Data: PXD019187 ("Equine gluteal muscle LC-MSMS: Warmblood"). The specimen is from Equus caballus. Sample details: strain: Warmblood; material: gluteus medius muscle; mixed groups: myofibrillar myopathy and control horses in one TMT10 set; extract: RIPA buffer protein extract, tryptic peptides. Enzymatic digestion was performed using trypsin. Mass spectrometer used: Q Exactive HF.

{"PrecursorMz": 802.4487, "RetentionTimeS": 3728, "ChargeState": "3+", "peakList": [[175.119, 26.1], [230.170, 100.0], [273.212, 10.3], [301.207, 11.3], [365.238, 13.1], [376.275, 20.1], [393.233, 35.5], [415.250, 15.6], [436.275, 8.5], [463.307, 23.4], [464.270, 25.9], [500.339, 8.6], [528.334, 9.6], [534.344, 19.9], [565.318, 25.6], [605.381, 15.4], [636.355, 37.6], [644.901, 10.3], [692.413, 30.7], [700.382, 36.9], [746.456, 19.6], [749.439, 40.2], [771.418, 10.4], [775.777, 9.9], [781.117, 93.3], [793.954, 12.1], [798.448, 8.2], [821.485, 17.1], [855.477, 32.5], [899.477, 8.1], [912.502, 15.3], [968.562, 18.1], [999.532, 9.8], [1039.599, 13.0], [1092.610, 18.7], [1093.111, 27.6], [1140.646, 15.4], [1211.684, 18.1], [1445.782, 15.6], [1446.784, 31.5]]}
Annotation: 175.119 [y_1 +R]; 746.456 [y_6]; 644.901 [y_9++ +GQK(+229.16)]; 301.207 [b_1 +(+229.16)-A]; 415.250 [b_2 +N]; 528.334 [b_3 +I]; 700.382 [b_5 +GD]; 771.418 [b_6 +A]; 899.477 [b_7 +Q]; 273.212 [a_1]; 500.339 [a_3]; 781.117 [precursor-CH4SO+++]; 230.170 [tag ion]
Possible identities:
- (+229.16)-ANIGDAQAM(+15.99)GQK(+229.16)PITFLR | 0.99
Modifications: a TMT 6/10/11-plex tag on the N-terminus, oxidation on M9 and a TMT 6/10/11-plex tag on K12
Calculated mass: 2404.3302 Da
Mass error: -2.5 ppm
Explained intensity: 39%
Bond coverage: 9 of 17
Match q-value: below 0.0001
Source protein: Alanine aminotransferase 1 (PPP1R16A, F6ZQJ8)
Precursor neutral mass: 2404.324 Da
Another precursor seems to contribute: (+229.16)-YATALYSAASK(+229.16), charge 2, m/z 802.45; its peaks: 376.275 [y_1]; 463.307 [y_2]; 464.270 [b_2]; 534.344 [y_3]; 565.318 [b_3]; 605.381 [y_4]; 636.355 [b_4]; 692.413 [y_5]; 749.439 [b_5]; 855.477 [y_6]; 912.502 [b_6]; 968.562 [y_7]; 999.532 [b_7]; 1039.599 [y_8]; 1140.646 [y_9]; 1211.684 [y_10]